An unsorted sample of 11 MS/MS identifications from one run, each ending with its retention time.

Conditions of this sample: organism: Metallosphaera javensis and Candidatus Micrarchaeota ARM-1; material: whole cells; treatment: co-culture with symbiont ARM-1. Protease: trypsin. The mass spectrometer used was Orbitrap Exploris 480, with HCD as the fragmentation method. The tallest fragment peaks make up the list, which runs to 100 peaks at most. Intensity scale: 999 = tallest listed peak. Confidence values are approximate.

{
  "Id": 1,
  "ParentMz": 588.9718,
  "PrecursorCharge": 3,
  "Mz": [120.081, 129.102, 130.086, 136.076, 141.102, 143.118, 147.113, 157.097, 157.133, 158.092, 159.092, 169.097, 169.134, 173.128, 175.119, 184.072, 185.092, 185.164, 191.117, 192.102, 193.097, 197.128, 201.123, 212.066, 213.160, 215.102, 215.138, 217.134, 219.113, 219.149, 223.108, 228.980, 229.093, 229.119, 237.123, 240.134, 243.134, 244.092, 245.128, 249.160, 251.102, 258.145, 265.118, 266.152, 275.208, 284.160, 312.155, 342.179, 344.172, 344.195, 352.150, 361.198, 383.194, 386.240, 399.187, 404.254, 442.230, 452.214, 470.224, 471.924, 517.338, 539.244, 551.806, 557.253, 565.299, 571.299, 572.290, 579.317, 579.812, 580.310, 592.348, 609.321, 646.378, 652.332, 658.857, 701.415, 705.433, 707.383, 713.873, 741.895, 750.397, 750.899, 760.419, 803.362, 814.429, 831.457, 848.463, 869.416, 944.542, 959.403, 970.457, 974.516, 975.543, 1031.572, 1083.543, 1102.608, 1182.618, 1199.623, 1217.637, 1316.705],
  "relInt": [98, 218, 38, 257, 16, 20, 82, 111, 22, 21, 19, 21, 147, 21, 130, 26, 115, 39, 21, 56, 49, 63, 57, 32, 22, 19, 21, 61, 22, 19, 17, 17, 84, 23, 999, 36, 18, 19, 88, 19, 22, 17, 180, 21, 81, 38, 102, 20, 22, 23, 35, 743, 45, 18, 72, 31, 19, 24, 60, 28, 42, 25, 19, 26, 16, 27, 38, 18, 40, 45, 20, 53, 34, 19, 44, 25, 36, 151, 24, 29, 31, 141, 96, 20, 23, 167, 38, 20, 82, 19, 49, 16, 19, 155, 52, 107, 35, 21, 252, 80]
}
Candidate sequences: {"TYSPVDASLANELEKK": "99%"}
Assignments: 129.102 (y1-H2O) | 130.086 (y1-NH3) | 136.076 (Imm-Y) | 147.113 (y1) | 157.097 (internal-SP-CO) | 169.134 (internal-PV-CO) | 173.128 (internal-SL-CO) | 185.092 (internal-SP) | 197.128 (internal-PV) | 201.123 (internal-SL) | 215.102 (internal-VD) | 215.138 (internal-EL-CO) | 223.108 (internal-YS-CO) | 237.123 (a2) | 240.134 (internal-EK-H2O) | 243.134 (internal-EL) | 244.092 (internal-NE) | 251.102 (internal-YS) | 258.145 (internal-EK) | 265.118 (b2) | 266.152 (internal-SPV-H2O) | 275.208 (y2) | 284.160 (internal-SPV) | 312.155 (internal-PVD) | 352.150 (b3) | 383.194 (internal-PVDA) | 386.240 (y3-H2O) | 399.187 (internal-SPVD) | 404.254 (y3) | 470.224 (internal-PVDAS) | 471.924 (y13 3+) | 517.338 (y4) | 551.806 (y10 2+) | 609.321 (y11 2+) | 646.378 (y5) | 658.857 (y12 2+) | 707.383 (y13 2+) | 741.895 (y14-H2O 2+) | 750.899 (y14 2+) | 760.419 (y6) | 803.362 (b8-H2O) | 814.429 (y7-NH3) | 831.457 (y7) | 944.542 (y8) | 1031.572 (y9) | 1102.608 (y10) | 1199.623 (y11-H2O) | 1217.637 (y11) | 1316.705 (y12)
RT: 45.0 min

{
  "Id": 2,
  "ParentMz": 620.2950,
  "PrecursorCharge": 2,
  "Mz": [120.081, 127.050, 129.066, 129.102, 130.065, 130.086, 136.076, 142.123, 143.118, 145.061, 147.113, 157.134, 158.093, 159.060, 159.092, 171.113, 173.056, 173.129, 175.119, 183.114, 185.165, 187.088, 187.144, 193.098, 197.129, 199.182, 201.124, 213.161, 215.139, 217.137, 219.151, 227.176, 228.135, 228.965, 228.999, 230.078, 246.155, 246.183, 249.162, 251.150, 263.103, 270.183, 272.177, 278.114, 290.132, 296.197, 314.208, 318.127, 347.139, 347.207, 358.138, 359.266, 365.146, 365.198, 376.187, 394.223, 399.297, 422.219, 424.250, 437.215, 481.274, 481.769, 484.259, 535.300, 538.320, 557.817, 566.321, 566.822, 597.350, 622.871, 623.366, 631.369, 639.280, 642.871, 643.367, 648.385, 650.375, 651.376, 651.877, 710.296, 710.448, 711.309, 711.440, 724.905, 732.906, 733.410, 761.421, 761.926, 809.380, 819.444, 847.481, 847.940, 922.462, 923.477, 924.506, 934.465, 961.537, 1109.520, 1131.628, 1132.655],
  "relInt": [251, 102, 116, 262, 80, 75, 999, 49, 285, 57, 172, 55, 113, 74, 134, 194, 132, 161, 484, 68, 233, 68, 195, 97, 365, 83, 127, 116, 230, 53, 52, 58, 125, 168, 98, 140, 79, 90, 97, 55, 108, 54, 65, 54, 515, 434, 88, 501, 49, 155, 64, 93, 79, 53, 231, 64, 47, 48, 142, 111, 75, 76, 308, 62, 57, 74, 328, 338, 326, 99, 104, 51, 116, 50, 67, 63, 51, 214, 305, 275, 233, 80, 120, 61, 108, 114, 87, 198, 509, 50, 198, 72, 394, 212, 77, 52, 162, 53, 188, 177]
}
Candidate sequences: {"MWIVASDFDR": "95%"}
Assignments: 120.081 (Imm-F) | 158.093 (y1-NH3) | 159.092 (Imm-W) | 175.119 (y1) | 290.132 (a2) | 318.127 (b2) | 437.215 (y3) | 639.280 (y5) | 809.380 (y7) | 922.462 (y8)
RT: 58.8 min

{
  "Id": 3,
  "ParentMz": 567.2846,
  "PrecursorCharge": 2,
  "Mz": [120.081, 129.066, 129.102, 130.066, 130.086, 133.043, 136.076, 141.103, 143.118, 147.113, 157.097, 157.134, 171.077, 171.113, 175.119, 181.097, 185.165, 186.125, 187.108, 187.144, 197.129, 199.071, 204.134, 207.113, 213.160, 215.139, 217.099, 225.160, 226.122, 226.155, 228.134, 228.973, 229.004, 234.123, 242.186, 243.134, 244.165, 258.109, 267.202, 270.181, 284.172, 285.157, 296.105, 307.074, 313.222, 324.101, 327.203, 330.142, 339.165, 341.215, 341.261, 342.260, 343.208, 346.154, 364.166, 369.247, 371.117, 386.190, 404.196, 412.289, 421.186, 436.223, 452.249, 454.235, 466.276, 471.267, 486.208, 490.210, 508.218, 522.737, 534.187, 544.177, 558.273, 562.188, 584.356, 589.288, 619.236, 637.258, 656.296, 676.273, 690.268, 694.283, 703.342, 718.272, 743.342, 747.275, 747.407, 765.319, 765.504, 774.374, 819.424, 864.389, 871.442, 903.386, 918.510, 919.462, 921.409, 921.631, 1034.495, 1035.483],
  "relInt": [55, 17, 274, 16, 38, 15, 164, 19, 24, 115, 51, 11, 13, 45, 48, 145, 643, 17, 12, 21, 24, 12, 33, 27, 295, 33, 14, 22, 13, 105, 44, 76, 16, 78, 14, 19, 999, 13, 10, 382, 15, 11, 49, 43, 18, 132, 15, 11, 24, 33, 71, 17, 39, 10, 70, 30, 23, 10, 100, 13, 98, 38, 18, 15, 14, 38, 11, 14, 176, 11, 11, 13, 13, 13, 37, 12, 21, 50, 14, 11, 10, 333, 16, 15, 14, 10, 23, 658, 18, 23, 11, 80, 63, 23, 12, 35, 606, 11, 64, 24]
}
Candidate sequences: {"VLGVAGESGC(cam)GK": "99%"}
Assignments: 129.066 (internal-AG) | 129.102 (y1-H2O) | 130.086 (y1-NH3) | 133.043 (Imm-C(cam)) | 143.118 (internal-LG-CO) | 147.113 (y1) | 157.097 (internal-GV) | 171.113 (internal-LG) | 185.165 (a2) | 186.125 (y2-H2O) | 187.108 (y2-NH3) | 204.134 (y2) | 213.160 (b2) | 228.134 (internal-GVA) | 242.186 (a3) | 258.109 (internal-AGE) | 270.181 (b3) | 285.157 (internal-GVAG) | 346.154 (y3-H2O) | 364.166 (y3) | 369.247 (b4) | 421.186 (y4) | 490.210 (y5-H2O) | 508.218 (y5) | 637.258 (y6) | 676.273 (y7-H2O) | 694.283 (y7) | 765.319 (y8) | 864.389 (y9) | 921.409 (y10) | 1034.495 (y11)
Apparently also in the isolation window: ESGDYIQPAR, charge 2, m/z 568.27; its peaks: 175.119 (y1) | 343.208 (y3) | 471.267 (y4) | 584.356 (y5) | 919.462 (y8)
RT: 24.3 min

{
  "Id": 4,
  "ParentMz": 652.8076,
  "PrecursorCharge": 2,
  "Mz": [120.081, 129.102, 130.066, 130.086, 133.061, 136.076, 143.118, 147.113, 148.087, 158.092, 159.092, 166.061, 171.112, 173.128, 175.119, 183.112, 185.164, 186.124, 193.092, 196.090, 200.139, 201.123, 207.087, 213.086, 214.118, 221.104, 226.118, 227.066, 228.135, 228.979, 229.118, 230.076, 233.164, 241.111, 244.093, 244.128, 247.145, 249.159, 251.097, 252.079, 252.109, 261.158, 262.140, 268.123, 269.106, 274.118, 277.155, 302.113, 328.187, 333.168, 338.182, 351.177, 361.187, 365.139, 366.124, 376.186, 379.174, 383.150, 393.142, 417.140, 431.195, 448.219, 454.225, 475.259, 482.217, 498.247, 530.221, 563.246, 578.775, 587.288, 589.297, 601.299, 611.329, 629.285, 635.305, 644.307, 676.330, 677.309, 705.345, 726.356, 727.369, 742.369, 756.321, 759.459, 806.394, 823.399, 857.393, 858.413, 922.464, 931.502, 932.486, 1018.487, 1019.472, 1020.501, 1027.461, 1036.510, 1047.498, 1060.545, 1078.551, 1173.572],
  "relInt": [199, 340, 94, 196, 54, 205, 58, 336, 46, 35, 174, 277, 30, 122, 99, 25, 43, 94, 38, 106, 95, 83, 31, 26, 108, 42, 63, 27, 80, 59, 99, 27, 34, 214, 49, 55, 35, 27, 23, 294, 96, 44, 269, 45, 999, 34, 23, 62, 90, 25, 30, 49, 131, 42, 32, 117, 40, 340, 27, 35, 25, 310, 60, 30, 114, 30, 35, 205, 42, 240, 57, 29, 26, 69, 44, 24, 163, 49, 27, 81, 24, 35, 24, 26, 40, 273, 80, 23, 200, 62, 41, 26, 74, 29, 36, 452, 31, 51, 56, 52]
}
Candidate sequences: {"MHNVFLDWDK": "99%"}
Assignments: 120.081 (Imm-F) | 129.102 (y1-H2O) | 130.086 (y1-NH3) | 147.113 (y1) | 159.092 (Imm-W) | 186.124 (internal-NV-CO) | 201.123 (internal-LD-CO) | 214.118 (internal-NV) | 229.118 (internal-LD) | 233.164 (internal-FL-CO) | 241.111 (a2) | 244.128 (y2-H2O) | 247.145 (internal-VF) | 251.097 (b2-H2O) | 252.109 (internal-HN) | 261.158 (internal-FL) | 262.140 (y2) | 269.106 (b2) | 274.118 (internal-DW-CO) | 302.113 (internal-DW) | 351.177 (internal-HNV) | 361.187 (internal-NVF) | 365.139 (b3-H2O) | 366.124 (b3-NH3) | 376.186 (internal-FLD) | 383.150 (b3) | 417.140 (internal-DWD) | 431.195 (y3-NH3) | 448.219 (y3) | 454.225 (a4) | 482.217 (b4) | 498.247 (internal-HNVF) | 530.221 (internal-LDWD) | 563.246 (y4) | 578.775 (y9-NH3 2+) | 587.288 (y9 2+) | 629.285 (b5) | 676.330 (y5) | 742.369 (b6) | 823.399 (y6) | 857.393 (b7) | 922.464 (y7) | 1036.510 (y8) | 1173.572 (y9)
RT: 48.9 min

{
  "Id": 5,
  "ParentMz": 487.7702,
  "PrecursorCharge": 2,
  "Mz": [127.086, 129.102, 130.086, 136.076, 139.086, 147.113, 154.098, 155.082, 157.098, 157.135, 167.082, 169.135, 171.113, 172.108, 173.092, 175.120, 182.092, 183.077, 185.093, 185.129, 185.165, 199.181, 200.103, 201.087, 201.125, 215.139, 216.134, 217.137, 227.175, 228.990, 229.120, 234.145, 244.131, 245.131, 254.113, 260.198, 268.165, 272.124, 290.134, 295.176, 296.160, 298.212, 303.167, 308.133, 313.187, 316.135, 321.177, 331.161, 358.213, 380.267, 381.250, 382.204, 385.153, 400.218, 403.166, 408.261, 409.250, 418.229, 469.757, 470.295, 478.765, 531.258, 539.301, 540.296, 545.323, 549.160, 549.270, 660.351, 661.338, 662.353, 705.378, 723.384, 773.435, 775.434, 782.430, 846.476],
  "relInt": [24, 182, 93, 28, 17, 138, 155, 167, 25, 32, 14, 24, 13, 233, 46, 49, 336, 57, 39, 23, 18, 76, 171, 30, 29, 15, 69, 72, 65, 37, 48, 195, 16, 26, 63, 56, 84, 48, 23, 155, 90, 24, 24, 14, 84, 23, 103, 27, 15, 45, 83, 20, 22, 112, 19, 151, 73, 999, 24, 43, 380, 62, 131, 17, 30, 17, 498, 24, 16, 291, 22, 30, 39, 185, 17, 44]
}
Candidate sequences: {"QAIIMPSSK": "99%"}
Assignments: 129.102 (y1-H2O) | 130.086 (y1-NH3) | 147.113 (y1) | 157.098 (internal-PS-CO) | 157.135 (internal-AI-CO) | 167.082 (internal-PS-H2O) | 172.108 (a2) | 182.092 (b2-H2O) | 183.077 (b2-NH3) | 185.093 (internal-PS) | 185.129 (internal-AI) | 199.181 (internal-II-CO) | 200.103 (b2) | 216.134 (y2-H2O) | 217.137 (internal-IM-CO) | 227.175 (internal-II) | 234.145 (y2) | 245.131 (internal-IM) | 254.113 (internal-PSS-H2O) | 272.124 (internal-PSS) | 295.176 (b3-H2O) | 296.160 (b3-NH3) | 298.212 (internal-AII) | 303.167 (y3-H2O) | 313.187 (b3) | 316.135 (internal-MPS) | 321.177 (y3) | 358.213 (internal-IIM) | 400.218 (y4-H2O) | 403.166 (internal-MPSS) | 408.261 (b4-H2O) | 418.229 (y4) | 478.765 (precursor-H2O 2+) | 531.258 (y5-H2O) | 539.301 (b5-H2O) | 549.270 (y5) | 662.353 (y6) | 723.384 (b7-H2O) | 775.434 (y7) | 846.476 (y8)
RT: 28.8 min

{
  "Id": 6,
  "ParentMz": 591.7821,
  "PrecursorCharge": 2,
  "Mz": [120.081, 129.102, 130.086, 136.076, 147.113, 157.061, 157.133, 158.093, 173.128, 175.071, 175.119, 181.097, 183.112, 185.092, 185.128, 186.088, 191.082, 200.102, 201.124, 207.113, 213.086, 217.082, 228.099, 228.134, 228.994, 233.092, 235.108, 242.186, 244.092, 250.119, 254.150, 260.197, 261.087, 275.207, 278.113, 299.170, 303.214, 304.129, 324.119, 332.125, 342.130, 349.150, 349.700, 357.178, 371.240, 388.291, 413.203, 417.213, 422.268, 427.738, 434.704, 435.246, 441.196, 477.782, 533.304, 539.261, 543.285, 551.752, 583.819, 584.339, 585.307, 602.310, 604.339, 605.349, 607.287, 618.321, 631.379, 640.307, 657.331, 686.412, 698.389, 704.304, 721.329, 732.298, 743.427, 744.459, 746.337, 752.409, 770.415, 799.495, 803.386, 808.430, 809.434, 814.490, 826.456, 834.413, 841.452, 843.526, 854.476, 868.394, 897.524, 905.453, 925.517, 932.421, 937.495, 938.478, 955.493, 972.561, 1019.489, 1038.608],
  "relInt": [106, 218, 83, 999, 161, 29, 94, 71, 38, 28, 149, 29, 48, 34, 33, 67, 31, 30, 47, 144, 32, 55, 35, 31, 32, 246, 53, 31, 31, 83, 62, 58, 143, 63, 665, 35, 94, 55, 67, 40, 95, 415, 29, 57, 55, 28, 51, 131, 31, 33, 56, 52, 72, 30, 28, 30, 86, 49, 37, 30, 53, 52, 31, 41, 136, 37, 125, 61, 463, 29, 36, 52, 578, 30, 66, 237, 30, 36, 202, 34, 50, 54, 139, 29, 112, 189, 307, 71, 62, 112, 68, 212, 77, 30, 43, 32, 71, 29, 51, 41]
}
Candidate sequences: {"YNAINGDM(ox)IR": "99%"}
Assignments: 136.076 (Imm-Y) | 158.093 (y1-NH3) | 175.119 (y1) | 250.119 (a2) | 261.087 (b2-NH3) | 278.113 (b2) | 299.170 (internal-NAI) | 332.125 (b3-NH3) | 349.150 (b3) | 371.240 (y3-CH4SO) | 543.285 (y5-CH4SO) | 607.287 (y5) | 657.331 (y6-CH4SO) | 704.304 (y6-NH3) | 721.329 (y6) | 770.415 (y7-CH4SO) | 834.413 (y7) | 841.452 (y8-CH4SO) | 905.453 (y8) | 955.493 (y9-CH4SO) | 1019.489 (y9)
RT: 27.9 min

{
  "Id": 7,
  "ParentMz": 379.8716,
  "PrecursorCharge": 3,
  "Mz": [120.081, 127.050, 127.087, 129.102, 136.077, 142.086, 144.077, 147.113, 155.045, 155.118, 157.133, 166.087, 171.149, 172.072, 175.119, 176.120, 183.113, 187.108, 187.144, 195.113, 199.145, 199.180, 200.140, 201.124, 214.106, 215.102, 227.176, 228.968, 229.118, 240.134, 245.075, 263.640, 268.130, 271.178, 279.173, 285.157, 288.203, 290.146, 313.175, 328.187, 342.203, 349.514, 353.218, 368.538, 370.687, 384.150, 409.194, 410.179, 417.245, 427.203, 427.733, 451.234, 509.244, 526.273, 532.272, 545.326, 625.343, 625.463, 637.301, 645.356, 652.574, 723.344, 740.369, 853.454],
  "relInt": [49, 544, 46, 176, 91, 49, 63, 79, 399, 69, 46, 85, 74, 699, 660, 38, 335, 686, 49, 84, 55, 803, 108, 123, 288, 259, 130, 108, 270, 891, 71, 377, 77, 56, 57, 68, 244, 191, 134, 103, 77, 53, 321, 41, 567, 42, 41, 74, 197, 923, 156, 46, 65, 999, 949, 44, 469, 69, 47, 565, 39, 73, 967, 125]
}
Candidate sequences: {"GNIIDVVHDR": "99%"}
Assignments: 144.077 (a2) | 155.045 (b2-NH3) | 171.149 (internal-VV-CO) | 172.072 (b2) | 175.119 (y1) | 187.108 (internal-DV-CO) | 199.145 (internal-VV) | 199.180 (internal-II-CO) | 201.124 (internal-ID-CO) | 214.106 (y3 2+) | 215.102 (internal-DV) | 227.176 (internal-II) | 229.118 (internal-ID) | 263.640 (y4 2+) | 268.130 (b3-NH3) | 285.157 (b3) | 290.146 (y2) | 313.175 (y5 2+) | 328.187 (internal-IDV) | 342.203 (internal-IID) | 370.687 (y6 2+) | 409.194 (y3-H2O) | 410.179 (y3-NH3) | 427.203 (y3) | 509.244 (y4-NH3) | 526.273 (y4) | 625.343 (y5) | 723.344 (y6-NH3) | 740.369 (y6) | 853.454 (y7)
RT: 32.8 min

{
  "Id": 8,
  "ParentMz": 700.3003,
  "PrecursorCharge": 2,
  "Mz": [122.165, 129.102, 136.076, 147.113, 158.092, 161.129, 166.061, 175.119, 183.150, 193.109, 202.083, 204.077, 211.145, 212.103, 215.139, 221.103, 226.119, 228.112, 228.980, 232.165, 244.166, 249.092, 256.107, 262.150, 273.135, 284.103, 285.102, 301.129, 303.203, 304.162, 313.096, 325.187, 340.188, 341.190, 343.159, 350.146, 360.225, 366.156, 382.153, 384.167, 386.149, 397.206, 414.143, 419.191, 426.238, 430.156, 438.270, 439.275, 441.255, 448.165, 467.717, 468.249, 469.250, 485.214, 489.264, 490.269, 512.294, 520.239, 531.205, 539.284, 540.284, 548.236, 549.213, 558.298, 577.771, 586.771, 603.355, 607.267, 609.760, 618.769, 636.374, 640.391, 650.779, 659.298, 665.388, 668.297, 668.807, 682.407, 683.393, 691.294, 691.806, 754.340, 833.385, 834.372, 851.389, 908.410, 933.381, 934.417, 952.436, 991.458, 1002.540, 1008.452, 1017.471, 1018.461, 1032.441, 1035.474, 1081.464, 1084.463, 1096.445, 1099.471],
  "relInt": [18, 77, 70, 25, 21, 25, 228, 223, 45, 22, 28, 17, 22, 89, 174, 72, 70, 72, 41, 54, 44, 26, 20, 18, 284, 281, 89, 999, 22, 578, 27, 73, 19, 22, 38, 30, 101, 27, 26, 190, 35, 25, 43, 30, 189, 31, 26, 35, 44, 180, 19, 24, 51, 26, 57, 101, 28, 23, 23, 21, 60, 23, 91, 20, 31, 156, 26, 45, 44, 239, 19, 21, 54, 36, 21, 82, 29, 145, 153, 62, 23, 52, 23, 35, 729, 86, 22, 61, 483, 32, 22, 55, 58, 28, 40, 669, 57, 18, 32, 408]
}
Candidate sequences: {"YHM(ox)TPFSTDER": "99%"}
Assignments: 136.076 (Imm-Y) | 158.092 (y1-NH3) | 175.119 (y1) | 249.092 (internal-M(ox)T) | 273.135 (a2) | 285.102 (internal-HM(ox)) | 301.129 (b2) | 304.162 (y2) | 384.167 (b3-CH4SO) | 386.149 (internal-HM(ox)T) | 419.191 (y3) | 430.156 (b3-H2O) | 448.165 (b3) | 467.717 (y8-H2O 2+) | 485.214 (b4-CH4SO) | 520.239 (y4) | 531.205 (b4-H2O) | 548.236 (internal-PFSTD) | 549.213 (b4) | 586.771 (y10-CH4SO 2+) | 607.267 (y5) | 609.760 (y10-H2O 2+) | 618.769 (y10 2+) | 691.294 (precursor-H2O 2+) | 754.340 (y6) | 833.385 (y7-H2O) | 851.389 (y7) | 934.417 (y8-H2O) | 952.436 (y8) | 1032.441 (b9-CH4SO) | 1035.474 (y9-CH4SO) | 1081.464 (y9-H2O) | 1096.445 (b9) | 1099.471 (y9)
RT: 23.4 min

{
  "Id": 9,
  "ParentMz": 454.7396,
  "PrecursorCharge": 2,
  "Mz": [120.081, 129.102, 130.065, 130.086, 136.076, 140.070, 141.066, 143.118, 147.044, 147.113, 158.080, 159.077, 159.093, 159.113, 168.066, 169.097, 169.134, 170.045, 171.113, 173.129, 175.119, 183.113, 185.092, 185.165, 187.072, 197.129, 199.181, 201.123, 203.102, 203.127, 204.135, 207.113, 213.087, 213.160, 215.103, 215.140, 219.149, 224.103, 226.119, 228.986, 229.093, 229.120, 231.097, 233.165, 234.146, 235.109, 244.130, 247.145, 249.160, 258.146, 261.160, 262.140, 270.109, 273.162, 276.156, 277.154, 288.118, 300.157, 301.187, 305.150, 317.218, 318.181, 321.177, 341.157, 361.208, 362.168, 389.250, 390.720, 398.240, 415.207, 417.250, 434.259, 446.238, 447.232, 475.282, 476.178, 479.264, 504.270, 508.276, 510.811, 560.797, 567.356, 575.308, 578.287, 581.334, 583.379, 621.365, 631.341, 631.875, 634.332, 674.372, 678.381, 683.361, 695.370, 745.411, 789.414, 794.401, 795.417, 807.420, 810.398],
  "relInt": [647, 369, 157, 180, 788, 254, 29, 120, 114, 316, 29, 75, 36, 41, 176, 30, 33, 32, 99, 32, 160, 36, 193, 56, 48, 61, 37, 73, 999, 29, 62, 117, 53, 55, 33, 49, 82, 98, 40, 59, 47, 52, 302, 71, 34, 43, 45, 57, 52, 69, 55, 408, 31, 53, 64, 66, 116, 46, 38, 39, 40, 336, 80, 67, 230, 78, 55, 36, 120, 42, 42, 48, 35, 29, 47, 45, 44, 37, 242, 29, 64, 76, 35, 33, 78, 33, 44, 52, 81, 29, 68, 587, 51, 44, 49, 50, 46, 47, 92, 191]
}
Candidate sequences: {"TEGLFVDK": "99%"}
Assignments: 120.081 (Imm-F) | 129.102 (y1-H2O) | 130.086 (y1-NH3) | 147.113 (y1) | 203.102 (a2) | 213.087 (b2-H2O) | 231.097 (b2) | 244.130 (y2-H2O) | 262.140 (y2) | 270.109 (b3-H2O) | 288.118 (b3) | 300.157 (internal-EGL) | 318.181 (internal-GLF) | 361.208 (y3) | 362.168 (internal-FVD) | 417.250 (internal-GLFV) | 508.276 (y4) | 621.365 (y5) | 678.381 (y6) | 789.414 (y7-H2O) | 807.420 (y7)
RT: 32.7 min

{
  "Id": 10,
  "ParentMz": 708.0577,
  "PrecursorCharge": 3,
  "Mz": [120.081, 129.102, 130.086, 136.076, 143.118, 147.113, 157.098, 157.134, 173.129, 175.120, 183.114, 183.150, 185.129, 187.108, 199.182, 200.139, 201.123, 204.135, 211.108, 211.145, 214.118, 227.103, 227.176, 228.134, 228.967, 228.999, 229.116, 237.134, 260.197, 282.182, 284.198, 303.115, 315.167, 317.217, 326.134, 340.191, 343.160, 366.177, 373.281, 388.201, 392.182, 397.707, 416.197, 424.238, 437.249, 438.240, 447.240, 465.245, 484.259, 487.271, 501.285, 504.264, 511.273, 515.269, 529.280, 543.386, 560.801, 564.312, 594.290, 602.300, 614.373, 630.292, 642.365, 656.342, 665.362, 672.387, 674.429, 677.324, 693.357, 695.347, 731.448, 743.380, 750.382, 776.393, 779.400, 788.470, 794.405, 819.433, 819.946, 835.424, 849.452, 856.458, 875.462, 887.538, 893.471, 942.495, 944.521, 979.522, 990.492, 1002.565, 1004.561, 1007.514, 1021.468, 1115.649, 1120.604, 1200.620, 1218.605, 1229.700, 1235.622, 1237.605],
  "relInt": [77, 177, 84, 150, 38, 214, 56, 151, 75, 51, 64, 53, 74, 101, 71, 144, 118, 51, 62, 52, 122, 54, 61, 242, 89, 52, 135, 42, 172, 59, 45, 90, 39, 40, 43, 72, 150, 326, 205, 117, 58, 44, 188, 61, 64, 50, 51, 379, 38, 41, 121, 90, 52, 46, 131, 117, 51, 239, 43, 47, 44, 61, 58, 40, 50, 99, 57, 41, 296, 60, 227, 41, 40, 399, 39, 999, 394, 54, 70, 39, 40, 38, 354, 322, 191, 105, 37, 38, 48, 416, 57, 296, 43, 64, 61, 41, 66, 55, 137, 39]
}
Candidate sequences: {"VEHVVETVNLDVGGMGIILK": "99%"}
Assignments: 129.102 (y1-H2O) | 130.086 (y1-NH3) | 147.113 (y1) | 157.098 (internal-VG) | 199.182 (internal-II-CO) | 200.139 (internal-NL-CO) | 201.123 (a2) | 211.108 (b2-H2O) | 214.118 (internal-VN) | 227.176 (internal-II) | 228.134 (internal-NL) | 229.116 (b2) | 237.134 (internal-HV) | 260.197 (y2) | 284.198 (internal-GII) | 303.115 (internal-GGMG) | 315.167 (internal-TVN) | 343.160 (internal-NLD) | 366.177 (b3) | 373.281 (y3) | 397.707 (b7 2+) | 437.249 (a4) | 447.240 (b8 2+) | 465.245 (b4) | 504.264 (b9 2+) | 543.386 (y5) | 560.801 (b10 2+) | 564.312 (b5) | 665.362 (a6) | 674.429 (y6) | 693.357 (b6) | 731.448 (y7) | 776.393 (b7-H2O) | 788.470 (y8) | 794.405 (b7) | 887.538 (y9) | 893.471 (b8) | 979.522 (b19-H2O 2+) | 990.492 (b9-NH3) | 1002.565 (y10) | 1007.514 (b9) | 1115.649 (y11) | 1120.604 (b10) | 1218.605 (b11-NH3) | 1229.700 (y12) | 1235.622 (b11)
RT: 65.8 min

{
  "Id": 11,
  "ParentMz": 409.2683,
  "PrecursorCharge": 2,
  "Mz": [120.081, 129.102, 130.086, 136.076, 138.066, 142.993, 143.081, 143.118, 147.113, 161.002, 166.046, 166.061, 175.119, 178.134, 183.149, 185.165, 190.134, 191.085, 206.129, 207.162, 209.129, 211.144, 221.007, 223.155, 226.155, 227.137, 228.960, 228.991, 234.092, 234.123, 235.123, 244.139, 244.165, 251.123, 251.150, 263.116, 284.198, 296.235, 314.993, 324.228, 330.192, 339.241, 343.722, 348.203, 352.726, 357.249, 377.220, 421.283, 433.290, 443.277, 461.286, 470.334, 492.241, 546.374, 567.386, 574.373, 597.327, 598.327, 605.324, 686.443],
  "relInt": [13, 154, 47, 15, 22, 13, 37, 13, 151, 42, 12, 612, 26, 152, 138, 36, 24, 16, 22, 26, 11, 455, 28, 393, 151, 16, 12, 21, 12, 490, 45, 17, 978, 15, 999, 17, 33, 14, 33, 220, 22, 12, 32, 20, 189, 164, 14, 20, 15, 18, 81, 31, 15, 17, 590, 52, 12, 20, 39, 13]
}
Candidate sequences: {"LHPLLPK": "99%"}
Assignments: 129.102 (y1-H2O) | 130.086 (y1-NH3) | 147.113 (y1) | 183.149 (internal-PL-CO) | 211.144 (internal-PL) | 223.155 (a2) | 226.155 (y2-H2O) | 227.137 (y2-NH3) | 244.165 (y2) | 251.150 (b2) | 284.198 (y5 2+) | 324.228 (internal-PLL) | 330.192 (b3-H2O) | 339.241 (y3-H2O) | 348.203 (b3) | 352.726 (y6 2+) | 357.249 (y3) | 421.283 (internal-PLLP) | 433.290 (a4) | 443.277 (b4-H2O) | 461.286 (b4) | 470.334 (y4) | 546.374 (a5) | 567.386 (y5) | 574.373 (b5)
RT: 25.4 min